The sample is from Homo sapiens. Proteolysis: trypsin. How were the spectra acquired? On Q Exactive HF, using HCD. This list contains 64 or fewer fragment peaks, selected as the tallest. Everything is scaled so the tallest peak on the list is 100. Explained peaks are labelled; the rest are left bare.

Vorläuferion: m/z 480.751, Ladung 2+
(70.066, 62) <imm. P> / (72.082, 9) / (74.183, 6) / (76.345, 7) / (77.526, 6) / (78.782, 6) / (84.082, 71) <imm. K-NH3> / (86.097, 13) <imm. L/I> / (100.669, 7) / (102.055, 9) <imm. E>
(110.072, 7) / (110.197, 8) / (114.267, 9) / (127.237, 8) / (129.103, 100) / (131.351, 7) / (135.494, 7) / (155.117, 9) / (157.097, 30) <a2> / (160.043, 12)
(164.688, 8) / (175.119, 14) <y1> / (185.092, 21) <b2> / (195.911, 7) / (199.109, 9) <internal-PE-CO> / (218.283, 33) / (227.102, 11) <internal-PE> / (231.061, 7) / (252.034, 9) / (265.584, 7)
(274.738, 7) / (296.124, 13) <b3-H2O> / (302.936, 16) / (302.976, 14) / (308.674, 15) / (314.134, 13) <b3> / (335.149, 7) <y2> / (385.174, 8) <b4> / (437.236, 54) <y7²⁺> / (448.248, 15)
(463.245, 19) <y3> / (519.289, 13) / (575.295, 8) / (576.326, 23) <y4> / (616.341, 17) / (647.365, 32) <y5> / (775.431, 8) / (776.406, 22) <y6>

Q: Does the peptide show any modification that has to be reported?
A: Yes. On the peptide: carbamidomethylation on C7.

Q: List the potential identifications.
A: SPEALKC[Carbamidomethyl]R (confidence 0.99)

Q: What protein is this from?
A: Histone acetyltransferase KAT6A (KAT6A, Q92794), residues 954 to 961.